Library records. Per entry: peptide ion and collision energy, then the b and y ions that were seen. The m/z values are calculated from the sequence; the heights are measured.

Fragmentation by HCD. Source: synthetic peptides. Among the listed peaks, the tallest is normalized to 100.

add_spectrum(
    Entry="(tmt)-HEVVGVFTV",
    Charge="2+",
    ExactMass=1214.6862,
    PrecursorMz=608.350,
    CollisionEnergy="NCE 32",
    peaks=[(118.086, 4.0, "y1"), (219.134, 58.0, "y2"), (347.708, 11.0, "b4++"), (366.202, 8.0, "y3"), (367.229, 7.0, "b1"), (376.219, 100.0, "b5++"), (425.753, 36.0, "b6++"), (496.272, 20.0, "b2"), (499.287, 6.0, "b7++"), (549.811, 8.0, "b8++"), (595.340, 30.0, "b3"), (694.409, 28.0, "b4"), (751.430, 78.0, "b5"), (850.498, 78.0, "b6"), (997.567, 19.0, "b7")]
)

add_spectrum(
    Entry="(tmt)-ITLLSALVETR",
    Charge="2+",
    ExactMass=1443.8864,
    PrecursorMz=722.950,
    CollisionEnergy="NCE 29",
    peaks=[(175.119, 31.0, "y1"), (276.167, 100.0, "y2"), (343.254, 97.0, "b1"), (405.209, 7.0, "y3"), (444.302, 24.0, "b2"), (504.278, 6.0, "y4"), (557.386, 25.0, "b3"), (617.362, 6.0, "y5"), (670.470, 28.0, "b4"), (688.399, 10.0, "y6"), (757.502, 13.0, "b5"), (775.431, 23.0, "y7"), (828.539, 13.0, "b6"), (888.515, 15.0, "y8"), (941.623, 17.0, "b7"), (1001.599, 10.0, "y9"), (1102.647, 31.0, "y10"), (1169.734, 24.0, "b9")]
)

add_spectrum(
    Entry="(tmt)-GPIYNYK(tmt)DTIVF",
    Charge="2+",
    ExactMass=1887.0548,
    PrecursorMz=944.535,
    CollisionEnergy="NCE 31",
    peaks=[(265.155, 1.0, "y2"), (287.192, 14.0, "b1"), (384.244, 1.0, "b2"), (497.328, 10.0, "b3"), (647.882, 11.0, "b7++"), (660.392, 7.0, "b4"), (705.395, 83.0, "b8++"), (755.919, 49.0, "b9++"), (774.435, 7.0, "b5"), (801.442, 1.0, "y11++"), (812.461, 100.0, "b10++"), (861.995, 96.0, "b11++"), (937.498, 3.0, "b6"), (951.571, 4.0, "y6"), (1228.677, 4.0, "y8"), (1391.741, 3.0, "y9"), (1601.878, 2.0, "y11")]
)